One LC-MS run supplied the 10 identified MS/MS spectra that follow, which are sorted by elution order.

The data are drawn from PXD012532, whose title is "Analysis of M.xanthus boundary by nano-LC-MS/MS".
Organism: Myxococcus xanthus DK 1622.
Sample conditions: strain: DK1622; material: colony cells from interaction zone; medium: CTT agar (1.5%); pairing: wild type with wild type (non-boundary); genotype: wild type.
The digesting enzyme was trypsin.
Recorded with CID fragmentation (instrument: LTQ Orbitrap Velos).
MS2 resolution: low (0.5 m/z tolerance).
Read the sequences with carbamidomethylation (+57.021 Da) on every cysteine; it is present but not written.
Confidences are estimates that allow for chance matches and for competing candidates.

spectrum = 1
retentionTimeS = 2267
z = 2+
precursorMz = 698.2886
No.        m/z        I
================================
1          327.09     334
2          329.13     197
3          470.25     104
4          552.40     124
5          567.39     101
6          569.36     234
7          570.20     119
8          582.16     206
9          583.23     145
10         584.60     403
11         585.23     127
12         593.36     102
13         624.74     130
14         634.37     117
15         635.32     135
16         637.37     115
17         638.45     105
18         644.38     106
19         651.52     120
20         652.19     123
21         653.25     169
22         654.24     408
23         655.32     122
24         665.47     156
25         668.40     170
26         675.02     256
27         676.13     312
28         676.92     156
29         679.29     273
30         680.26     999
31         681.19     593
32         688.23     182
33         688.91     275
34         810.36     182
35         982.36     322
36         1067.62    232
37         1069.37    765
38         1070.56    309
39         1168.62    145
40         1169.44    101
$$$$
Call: NLVSGDGCNGSCR
ID confidence: 90%
Annotation: {"327.09": "b3", "569.36": "b6-NH3", "584.60": "y11^2", "593.36": "y5", "810.36": "y7", "982.36": "y9", "1069.37": "y10", "1070.56": "y10 iso1", "1168.62": "y11", "1169.44": "y11 iso1"}

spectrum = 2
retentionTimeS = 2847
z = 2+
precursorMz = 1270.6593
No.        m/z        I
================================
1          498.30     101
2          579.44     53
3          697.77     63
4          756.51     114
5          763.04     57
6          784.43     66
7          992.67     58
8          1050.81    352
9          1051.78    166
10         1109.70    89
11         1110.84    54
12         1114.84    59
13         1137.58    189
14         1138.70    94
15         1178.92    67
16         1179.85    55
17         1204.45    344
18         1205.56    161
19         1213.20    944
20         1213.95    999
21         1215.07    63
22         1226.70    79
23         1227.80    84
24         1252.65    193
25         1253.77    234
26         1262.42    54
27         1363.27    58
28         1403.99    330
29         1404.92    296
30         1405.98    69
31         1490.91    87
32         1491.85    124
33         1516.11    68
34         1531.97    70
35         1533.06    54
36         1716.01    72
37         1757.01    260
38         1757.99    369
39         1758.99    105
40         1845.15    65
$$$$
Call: DRPEASQPQQPQQPQQPQVVVR
ID confidence: 90%
Annotation: {"498.30": "b4", "697.77": "y6", "756.51": "a7", "784.43": "b7", "992.67": "b9-NH3", "1050.81": "y9", "1051.78": "y9 iso1", "1109.70": "a10", "1137.58": "b10", "1138.70": "b10 iso1", "1178.92": "y10", "1179.85": "y10 iso1", "1204.45": "y21-H2O^2", "1213.20": "y21^2", "1403.99": "y12", "1404.92": "y12 iso1", "1490.91": "b13", "1531.97": "y13", "1533.06": "y13 iso1", "1716.01": "b15", "1757.01": "y15"}

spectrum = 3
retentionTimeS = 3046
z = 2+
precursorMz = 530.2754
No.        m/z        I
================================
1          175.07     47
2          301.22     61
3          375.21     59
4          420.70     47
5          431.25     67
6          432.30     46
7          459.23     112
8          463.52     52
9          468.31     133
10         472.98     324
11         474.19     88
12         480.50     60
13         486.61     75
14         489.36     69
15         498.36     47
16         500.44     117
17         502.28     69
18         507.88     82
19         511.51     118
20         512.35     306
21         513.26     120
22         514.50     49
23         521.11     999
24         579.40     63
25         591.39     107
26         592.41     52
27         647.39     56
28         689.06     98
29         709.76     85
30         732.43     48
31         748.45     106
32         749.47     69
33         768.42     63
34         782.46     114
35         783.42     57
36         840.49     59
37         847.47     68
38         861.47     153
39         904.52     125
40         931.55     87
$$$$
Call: (pyro)-QSLSTAGGTVR
ID confidence: 90%
Alternative assignments: IEQEQGTVR (prob. 5%)
Another sequence also explains some of the peaks.
Annotation under the best match: {"175.07": "y1", "375.21": "y3", "431.25": "y9^2", "489.36": "y5", "500.44": "b5", "521.11": "parent-H2O^2", "748.45": "y8", "768.42": "b9-H2O", "861.47": "y9", "931.55": "y10-NH3"}

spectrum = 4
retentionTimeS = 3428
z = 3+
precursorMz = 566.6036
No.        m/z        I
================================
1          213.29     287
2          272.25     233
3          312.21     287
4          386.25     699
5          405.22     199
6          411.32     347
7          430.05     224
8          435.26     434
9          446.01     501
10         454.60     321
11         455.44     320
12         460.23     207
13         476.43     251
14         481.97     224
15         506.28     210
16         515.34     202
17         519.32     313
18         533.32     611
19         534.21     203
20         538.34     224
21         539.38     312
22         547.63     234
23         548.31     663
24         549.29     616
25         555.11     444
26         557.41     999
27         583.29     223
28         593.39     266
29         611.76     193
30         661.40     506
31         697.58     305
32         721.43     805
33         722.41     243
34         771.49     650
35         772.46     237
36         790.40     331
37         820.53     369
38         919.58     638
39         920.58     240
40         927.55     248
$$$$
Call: HPDAICTLEGAGATER
ID confidence: 99%
Annotation: {"405.22": "y3", "454.60": "b8^2", "476.43": "y4", "506.28": "a5", "515.34": "y5-H2O", "519.32": "b9^2", "533.32": "y5", "547.63": "b10^2", "611.76": "b12^2", "661.40": "y7", "790.40": "y8"}

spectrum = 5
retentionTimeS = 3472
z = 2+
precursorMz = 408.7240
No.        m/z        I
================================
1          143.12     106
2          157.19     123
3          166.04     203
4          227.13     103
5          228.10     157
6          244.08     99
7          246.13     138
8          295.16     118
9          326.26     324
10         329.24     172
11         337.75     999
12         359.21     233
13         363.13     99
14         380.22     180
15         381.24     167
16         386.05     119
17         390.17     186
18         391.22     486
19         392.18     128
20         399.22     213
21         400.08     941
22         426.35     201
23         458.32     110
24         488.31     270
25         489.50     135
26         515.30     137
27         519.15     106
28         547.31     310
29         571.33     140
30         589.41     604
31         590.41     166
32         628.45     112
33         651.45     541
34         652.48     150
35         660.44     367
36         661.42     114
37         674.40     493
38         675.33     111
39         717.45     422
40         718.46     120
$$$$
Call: AAWELAR
ID confidence: 98%
Annotation: {"143.12": "b2", "157.19": "y1-H2O", "228.10": "y2-H2O", "246.13": "y2", "329.24": "b3", "337.75": "y5^2", "359.21": "y3", "400.08": "parent-H2O^2", "458.32": "b4", "488.31": "y4", "571.33": "b5", "674.40": "y5", "675.33": "y5 iso1"}

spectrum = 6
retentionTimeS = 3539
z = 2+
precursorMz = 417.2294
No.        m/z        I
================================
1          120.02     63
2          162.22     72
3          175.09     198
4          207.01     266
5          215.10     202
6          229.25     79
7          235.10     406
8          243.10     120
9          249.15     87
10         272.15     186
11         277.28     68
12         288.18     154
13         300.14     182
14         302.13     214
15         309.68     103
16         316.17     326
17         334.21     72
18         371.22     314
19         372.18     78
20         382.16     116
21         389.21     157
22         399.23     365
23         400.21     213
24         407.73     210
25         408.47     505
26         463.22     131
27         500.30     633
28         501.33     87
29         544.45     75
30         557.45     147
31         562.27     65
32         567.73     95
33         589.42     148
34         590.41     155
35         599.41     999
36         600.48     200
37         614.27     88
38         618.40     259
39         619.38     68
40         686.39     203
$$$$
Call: FSVEVPR
ID confidence: 99%
Annotation: {"175.09": "y1", "207.01": "a2", "235.10": "b2", "272.15": "y2", "300.14": "y5^2", "316.17": "b3-H2O", "334.21": "b3", "371.22": "y3", "372.18": "y3 iso1", "408.47": "parent-H2O^2", "463.22": "b4", "500.30": "y4", "501.33": "y4 iso1", "562.27": "b5", "599.41": "y5", "600.48": "y5 iso1", "686.39": "y6"}

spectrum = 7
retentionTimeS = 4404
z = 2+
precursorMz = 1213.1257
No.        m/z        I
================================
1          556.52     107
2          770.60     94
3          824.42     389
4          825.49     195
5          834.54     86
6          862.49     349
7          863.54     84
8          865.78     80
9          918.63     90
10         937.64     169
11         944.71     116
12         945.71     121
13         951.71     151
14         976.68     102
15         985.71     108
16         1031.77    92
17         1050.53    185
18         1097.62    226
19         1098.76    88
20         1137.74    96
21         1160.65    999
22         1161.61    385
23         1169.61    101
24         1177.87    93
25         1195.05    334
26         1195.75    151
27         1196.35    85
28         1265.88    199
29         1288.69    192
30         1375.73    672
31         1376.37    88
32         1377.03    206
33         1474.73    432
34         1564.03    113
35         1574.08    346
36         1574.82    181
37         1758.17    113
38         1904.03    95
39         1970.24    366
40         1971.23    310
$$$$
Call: GQGGGVPDAIVVSQPSNPSGVYLAR
ID confidence: 90%
Annotation: {"824.42": "a10", "834.54": "b10-H2O", "862.49": "y8", "863.54": "y8 iso1", "951.71": "b11", "976.68": "y9", "985.71": "y19^2", "1050.53": "b12", "1137.74": "b13", "1160.65": "y11", "1161.61": "y11 iso1", "1265.88": "b14", "1288.69": "y12", "1375.73": "y13", "1474.73": "y14", "1564.03": "b17", "1574.08": "y15", "1758.17": "y17", "1904.03": "b21", "1970.24": "y19", "1971.23": "y19 iso1"}

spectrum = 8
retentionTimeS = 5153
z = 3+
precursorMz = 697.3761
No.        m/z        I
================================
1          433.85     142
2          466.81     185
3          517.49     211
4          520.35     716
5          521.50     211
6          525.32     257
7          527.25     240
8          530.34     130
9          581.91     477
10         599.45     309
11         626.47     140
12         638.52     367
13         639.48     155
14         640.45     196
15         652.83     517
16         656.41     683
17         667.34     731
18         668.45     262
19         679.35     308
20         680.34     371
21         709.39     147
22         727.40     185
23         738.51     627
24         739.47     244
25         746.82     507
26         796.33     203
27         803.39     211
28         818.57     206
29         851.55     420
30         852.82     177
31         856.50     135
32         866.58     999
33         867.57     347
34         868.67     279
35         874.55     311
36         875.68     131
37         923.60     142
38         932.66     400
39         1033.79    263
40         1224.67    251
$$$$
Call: EATLALVDDPQAPLPLEAAR
ID confidence: 90%
Annotation: {"433.85": "y8^2", "581.91": "y11^2", "599.45": "b6", "656.41": "y6", "746.82": "y14^2", "803.39": "y15^2", "866.58": "y8", "867.57": "y8 iso1", "1224.67": "b12"}

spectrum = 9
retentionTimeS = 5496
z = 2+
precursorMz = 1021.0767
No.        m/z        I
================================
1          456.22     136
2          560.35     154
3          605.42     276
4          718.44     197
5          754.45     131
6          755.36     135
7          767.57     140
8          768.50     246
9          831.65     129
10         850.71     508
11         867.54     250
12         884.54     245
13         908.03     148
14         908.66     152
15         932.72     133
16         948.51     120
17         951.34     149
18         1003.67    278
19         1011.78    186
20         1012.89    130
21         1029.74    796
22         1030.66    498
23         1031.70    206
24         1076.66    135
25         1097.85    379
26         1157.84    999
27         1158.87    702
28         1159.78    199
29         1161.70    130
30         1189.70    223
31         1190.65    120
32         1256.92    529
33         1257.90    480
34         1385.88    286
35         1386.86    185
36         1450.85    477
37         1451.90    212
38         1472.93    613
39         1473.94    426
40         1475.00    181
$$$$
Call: IIDNLSEVKPTLLFSVPR
ID confidence: 90%
Annotation: {"456.22": "b4", "605.42": "y5", "718.44": "y6", "767.57": "b7-H2O", "768.50": "b7-NH3", "831.65": "y7", "850.71": "y15^2", "867.54": "b8-NH3", "884.54": "b8", "908.03": "y16^2", "932.72": "y8", "1029.74": "y9", "1030.66": "y9 iso1", "1157.84": "y10", "1158.87": "y10 iso1", "1256.92": "y11", "1257.90": "y11 iso1", "1385.88": "y12", "1386.86": "y12 iso1", "1472.93": "y13", "1473.94": "y13 iso1"}

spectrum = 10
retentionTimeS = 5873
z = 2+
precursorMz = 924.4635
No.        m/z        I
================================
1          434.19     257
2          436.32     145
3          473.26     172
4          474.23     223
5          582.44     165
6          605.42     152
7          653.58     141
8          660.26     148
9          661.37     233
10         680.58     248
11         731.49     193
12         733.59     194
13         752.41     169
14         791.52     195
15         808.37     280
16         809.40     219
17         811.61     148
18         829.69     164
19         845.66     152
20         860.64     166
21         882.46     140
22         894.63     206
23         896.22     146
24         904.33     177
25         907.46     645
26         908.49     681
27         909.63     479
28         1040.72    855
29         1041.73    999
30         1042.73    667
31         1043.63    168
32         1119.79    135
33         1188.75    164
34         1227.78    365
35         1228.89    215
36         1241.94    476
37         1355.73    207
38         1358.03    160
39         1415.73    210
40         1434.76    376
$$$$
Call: FTDEEGEPVLALIGAMR
ID confidence: 90%
Annotation: {"434.19": "y4", "661.37": "b6-H2O", "731.49": "y7", "808.37": "b7", "1040.72": "y10", "1355.73": "y13"}